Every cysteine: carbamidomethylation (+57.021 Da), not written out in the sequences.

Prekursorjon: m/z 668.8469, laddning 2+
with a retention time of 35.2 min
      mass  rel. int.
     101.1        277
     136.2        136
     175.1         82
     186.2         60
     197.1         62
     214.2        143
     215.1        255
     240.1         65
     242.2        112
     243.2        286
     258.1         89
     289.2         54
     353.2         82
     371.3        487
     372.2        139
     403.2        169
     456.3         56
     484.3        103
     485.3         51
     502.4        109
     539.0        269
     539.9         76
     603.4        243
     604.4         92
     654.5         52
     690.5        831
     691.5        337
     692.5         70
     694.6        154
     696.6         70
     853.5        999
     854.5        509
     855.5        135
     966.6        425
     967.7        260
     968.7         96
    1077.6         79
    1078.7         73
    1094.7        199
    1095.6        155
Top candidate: LEQLYSTVNNR [0.99]
Mods: none | Elemental formula: C57H93N17O20 | Monoisotopic mass: 1335.6783 Da | Intensity explained: 80% | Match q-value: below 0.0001 | From protein: Uncharacterized protein (TGME49_231410, A0A125YYF7) | Position in protein: 509-519 | Precursor neutral mass: 1335.679 Da
Annotation:
immonium Y: 136.2
y1: 175.1
a2: 215.1
b2: 243.2
y2: 289.2
b3-18: 353.2
b3: 371.3
b3 M+1: 372.2
y3: 403.2
a4: 456.3
b4: 484.3
y4: 502.4
y9-18^2+: 539.0
y5: 603.4
y5 M+1: 604.4
y6: 690.5
y6 M+1: 691.5
y7: 853.5
y7 M+1: 854.5
y8: 966.6
y8 M+1: 967.7
y9-17: 1077.6
y9: 1094.7
y9 M+1: 1095.6

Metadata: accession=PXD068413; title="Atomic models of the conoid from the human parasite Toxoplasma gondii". Sample: Toxoplasma gondii. Protein digestion was performed with trypsin. Note that the instrument was Orbitrap Eclipse. Fragment tolerance: 0.5 m/z.